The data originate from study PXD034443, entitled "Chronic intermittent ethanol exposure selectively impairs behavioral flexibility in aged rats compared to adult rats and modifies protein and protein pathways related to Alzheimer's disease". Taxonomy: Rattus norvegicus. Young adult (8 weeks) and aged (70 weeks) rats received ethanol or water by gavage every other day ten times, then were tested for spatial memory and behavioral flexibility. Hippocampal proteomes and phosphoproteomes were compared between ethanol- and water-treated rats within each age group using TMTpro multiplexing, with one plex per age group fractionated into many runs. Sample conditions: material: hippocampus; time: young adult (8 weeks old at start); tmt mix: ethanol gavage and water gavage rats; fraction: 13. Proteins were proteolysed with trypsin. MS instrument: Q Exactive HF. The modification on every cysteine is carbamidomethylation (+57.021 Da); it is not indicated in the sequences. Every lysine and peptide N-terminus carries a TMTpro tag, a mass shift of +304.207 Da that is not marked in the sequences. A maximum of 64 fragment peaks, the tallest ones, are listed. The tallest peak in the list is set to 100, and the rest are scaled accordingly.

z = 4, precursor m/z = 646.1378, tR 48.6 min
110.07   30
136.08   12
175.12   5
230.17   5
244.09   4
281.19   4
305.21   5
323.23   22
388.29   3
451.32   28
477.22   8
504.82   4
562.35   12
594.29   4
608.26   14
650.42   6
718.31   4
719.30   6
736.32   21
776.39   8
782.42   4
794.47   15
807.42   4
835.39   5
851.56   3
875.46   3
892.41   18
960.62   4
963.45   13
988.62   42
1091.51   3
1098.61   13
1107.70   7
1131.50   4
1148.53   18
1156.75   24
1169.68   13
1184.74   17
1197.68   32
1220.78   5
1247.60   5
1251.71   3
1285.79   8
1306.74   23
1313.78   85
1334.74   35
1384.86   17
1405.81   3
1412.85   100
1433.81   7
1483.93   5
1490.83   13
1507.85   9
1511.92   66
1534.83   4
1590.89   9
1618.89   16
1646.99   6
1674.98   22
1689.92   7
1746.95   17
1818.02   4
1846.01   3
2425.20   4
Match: NKHPVEVVYLSGAQK
How sure: 99%
Chemical formula: C99[13C]21H196N24[15N]6O31
Calculated mass: 2580.5209 Da
Precursor mass error: +0.4 ppm
Backbone bonds with an ion: 10 of 14
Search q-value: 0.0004
From protein: Putative pre-mRNA-splicing factor ATP-dependent RNA helicase DHX32 (Dhx32, A6HX39)
Position in protein: 246-260
Organism: Rattus norvegicus
Peaks accounted for: 110.07 -> imm. H | 136.08 -> imm. Y | 305.21 -> intact tag | 451.32 -> y1 | 562.35 -> y2-NH3 | 650.42 -> y3 | 794.47 -> y5 | 851.56 -> b2 | 960.62 -> a3 | 988.62 -> b3 | 1156.75 -> a5 | 1169.68 -> y8 | 1184.74 -> b5 | 1285.79 -> a6 | 1313.78 -> b6 | 1384.86 -> a7 | 1412.85 -> b7 | 1483.93 -> a8 | 1511.92 -> b8 | 1646.99 -> a9 | 1674.98 -> b9